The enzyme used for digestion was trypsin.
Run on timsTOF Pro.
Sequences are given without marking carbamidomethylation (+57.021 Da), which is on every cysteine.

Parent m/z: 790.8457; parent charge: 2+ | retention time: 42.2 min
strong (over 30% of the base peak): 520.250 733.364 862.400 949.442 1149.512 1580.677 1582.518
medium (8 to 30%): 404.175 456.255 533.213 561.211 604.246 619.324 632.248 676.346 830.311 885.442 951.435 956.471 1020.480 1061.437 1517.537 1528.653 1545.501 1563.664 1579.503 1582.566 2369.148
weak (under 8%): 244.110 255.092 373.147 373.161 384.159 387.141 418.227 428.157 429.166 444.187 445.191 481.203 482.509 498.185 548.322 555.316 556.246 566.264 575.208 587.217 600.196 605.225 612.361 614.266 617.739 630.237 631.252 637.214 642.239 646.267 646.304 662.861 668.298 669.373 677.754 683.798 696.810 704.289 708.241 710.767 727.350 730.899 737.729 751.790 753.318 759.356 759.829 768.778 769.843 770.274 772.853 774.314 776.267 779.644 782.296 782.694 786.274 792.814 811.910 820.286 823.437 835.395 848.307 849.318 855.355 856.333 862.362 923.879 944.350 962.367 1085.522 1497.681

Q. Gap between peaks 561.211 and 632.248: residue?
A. Gap 71.037: alanine (A), residue mass 71.037.

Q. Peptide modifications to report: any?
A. Yes, oxidation on M13.

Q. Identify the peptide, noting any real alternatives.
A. GMGWEASEGGVPM(ox)TR (0.99)

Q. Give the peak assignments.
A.
* 373.147 = GWE internal
* 444.187 = GWEA internal
* 456.255 = y4-CH4SO
* 520.250 = y4
* 533.213 = a5
* 561.211 = b5
* 566.264 = y11-H2O++
* 619.324 = y5
* 632.248 = b6
* 668.298 = y12++
* 676.346 = y6
* 696.810 = y13++
* 733.364 = y7
* 753.318 = y14-H2O++
* 830.311 = b8-H2O
* 862.400 = y8
* 885.442 = y9-CH4SO
* 944.350 = b10-H2O
* 949.442 = y9
* 956.471 = y10-CH4SO
* 962.367 = b10
* 1020.480 = y10
* 1061.437 = b11
* 1085.522 = y11-CH4SO
* 1149.512 = y11
* 1580.677 = parent

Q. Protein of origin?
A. Ig-like domain-containing protein (A0A8C2DWV1, Cyprinus carpio), residues 150 to 164; it is shared, with other genes numbering 12.

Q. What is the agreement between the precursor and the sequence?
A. The error is +0.6 ppm, given a calculated m/z of 790.8452.

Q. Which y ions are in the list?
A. y4, y5, y6, y7, y8, y9, y10, y11, y12 and y13.

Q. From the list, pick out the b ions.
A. b5, b6, b10 and b11.